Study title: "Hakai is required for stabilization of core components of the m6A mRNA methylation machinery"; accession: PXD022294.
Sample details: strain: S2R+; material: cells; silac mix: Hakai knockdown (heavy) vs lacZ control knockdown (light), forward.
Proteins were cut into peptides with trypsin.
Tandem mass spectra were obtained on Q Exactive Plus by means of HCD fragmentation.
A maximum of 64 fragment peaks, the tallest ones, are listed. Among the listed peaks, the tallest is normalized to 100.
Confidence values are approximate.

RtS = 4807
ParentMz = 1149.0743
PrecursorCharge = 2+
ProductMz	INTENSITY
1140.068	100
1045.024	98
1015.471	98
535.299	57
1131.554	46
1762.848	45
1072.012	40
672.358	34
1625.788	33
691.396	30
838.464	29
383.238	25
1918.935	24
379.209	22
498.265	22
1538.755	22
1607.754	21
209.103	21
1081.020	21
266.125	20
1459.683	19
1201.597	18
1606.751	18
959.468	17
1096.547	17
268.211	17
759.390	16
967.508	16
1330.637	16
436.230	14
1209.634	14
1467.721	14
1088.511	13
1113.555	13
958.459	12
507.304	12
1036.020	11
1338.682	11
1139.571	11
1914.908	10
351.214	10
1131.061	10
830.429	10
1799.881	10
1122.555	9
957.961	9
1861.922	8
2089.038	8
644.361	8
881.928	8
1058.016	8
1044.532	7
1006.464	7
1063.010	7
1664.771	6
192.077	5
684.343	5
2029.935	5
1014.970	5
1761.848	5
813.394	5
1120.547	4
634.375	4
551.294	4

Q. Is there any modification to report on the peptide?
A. Reportable modification: yes; a heavy SILAC label on K17 and a heavy SILAC label on K21.

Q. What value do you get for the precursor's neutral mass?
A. In daltons, 2296.134, from (m/z − 1.00728) × 2.

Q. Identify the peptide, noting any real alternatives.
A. AHGIGVHSAEEIEEFGK(+8.01)DDLK(+8.01)
Est. probability: 0.99

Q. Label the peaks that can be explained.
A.
268.211,y2
383.238,y3
498.265,y4
634.375,y5
691.396,y6
838.464,y7
967.508,y8
1096.547,y9
1209.634,y10
1338.682,y11
1467.721,y12
1538.755,y13
1625.788,y14
813.394,y14 2+
1762.848,y15
881.928,y15 2+
1861.922,y16
1918.935,y17
2089.038,y19
1045.024,y19 2+
1113.555,y20 2+
209.103,b2
266.125,b3
379.209,b4
436.230,b5
535.299,b6
672.358,b7
759.390,b8
830.429,b9
959.468,b10
1088.511,b11
1201.597,b12
1330.637,b13
1459.683,b14
1606.751,b15
1799.881,b17
1914.908,b18
957.961,b18 2+
2029.935,b19
1015.471,b19 2+
1072.012,b20 2+
1036.020,y19-H2O 2+
1006.464,b19-H2O 2+
1063.010,b20-H2O 2+
351.214,a4
507.304,a6
644.361,a7
1140.068,p-H2O 2+
958.459,b18 2+ isotope
1607.754,b15 isotope